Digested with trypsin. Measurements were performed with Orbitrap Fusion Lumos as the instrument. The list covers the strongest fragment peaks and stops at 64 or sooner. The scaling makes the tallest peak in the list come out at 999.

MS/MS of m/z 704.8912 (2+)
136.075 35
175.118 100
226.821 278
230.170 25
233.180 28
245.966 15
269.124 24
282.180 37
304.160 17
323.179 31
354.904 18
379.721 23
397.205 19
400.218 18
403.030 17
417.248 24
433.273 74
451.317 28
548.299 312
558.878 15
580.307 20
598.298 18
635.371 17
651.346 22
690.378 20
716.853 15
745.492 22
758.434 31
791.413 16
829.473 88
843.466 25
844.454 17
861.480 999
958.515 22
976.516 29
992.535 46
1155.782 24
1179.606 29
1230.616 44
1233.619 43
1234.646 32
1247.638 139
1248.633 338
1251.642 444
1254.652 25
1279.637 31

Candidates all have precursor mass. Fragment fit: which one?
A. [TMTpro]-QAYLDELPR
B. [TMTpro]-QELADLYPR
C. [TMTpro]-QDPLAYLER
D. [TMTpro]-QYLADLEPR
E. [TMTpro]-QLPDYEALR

C: [TMTpro]-QDPLAYLER.

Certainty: confident, 99%
Annotated peaks:
136.075  immonium Y
175.118  y1
282.180  int PLA
304.160  y2
397.205  int DPLA
400.218  y3-NH3
417.248  y3
433.273  b1
548.299  b2
580.307  y4
651.346  y5
758.434  b4
829.473  b5
843.466  y7-H2O
844.454  y7-NH3
861.480  y7
976.516  y8
992.535  b6